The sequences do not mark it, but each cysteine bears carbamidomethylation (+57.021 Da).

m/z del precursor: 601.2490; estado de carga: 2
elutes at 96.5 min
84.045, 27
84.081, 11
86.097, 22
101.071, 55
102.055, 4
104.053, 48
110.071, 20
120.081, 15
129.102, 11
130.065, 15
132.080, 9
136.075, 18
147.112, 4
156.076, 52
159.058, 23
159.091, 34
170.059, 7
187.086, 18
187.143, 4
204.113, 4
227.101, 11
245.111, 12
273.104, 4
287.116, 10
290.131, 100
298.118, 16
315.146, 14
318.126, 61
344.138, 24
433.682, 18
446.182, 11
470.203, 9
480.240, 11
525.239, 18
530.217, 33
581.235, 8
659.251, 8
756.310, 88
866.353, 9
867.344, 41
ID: MWQPEWGMH, secure
Monoisotopic mass: 1200.4845 Da
Matched intensity: 74%
Bond coverage: 6 of 8
Organism: Homo sapiens
Precursor neutral mass: 1200.483 Da
Interpreted peaks:
imm(E-H2O) 84.045
imm(Q) 101.071
imm(E) 102.055
imm(M) 104.053
imm(H) 110.071
y1 156.076
imm(W) 159.091
PE internal 227.101
y2 287.116
a2 290.131
WQ internal 315.146
b2 318.126
y3 344.138
y7-H2O^2 433.682
b3 446.182
PEWG internal 470.203
y4 530.217
y6 756.310
y7-H2O 866.353
y7-NH3 867.344

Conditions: Sample: Homo sapiens. The sample: strain: K562; treatment: none (nuclear proteome); extract: nuclear extract, FASP digest; method: label-free, SAX fractionation; fraction: SAX pH 4. Dissociation method: HCD.